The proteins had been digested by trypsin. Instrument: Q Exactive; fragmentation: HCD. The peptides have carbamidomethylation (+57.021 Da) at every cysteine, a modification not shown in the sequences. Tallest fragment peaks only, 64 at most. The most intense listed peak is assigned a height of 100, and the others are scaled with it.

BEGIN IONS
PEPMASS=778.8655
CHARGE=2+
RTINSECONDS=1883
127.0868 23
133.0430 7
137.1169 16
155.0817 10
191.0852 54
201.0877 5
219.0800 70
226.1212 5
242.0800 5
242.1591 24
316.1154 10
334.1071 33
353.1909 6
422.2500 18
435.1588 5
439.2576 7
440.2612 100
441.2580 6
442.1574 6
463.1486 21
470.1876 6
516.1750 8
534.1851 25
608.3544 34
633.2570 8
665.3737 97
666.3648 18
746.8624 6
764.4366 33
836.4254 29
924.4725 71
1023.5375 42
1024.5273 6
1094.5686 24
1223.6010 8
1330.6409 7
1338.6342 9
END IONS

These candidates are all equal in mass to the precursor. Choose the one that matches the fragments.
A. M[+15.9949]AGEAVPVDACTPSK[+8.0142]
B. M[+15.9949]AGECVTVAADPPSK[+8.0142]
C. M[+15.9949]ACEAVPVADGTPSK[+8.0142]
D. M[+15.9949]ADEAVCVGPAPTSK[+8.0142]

(D)
b and y ions matched: 4 for A, 3 for B, 4 for C and 15 for D.

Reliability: 99%
Fragment assignments:
y2: 242.1591
y4: 440.2612
y6: 608.3544
y7: 665.3737
y8: 764.4366
y9: 924.4725
y10: 1023.5375
y11: 1094.5686
y12: 1223.6010
y13: 1338.6342
b2: 219.0800
b3: 334.1071
b4: 463.1486
b5: 534.1851
b6: 633.2570
y1-H2O: 137.1169
y4-H2O: 422.2500
b2-CH4SO: 155.0817
b5-CH4SO: 470.1876
b5-H2O: 516.1750
a2: 191.0852
parent-CH4SO 2+: 746.8624
internal EA: 201.0877
internal ADE: 316.1154
immonium C(cam): 133.0430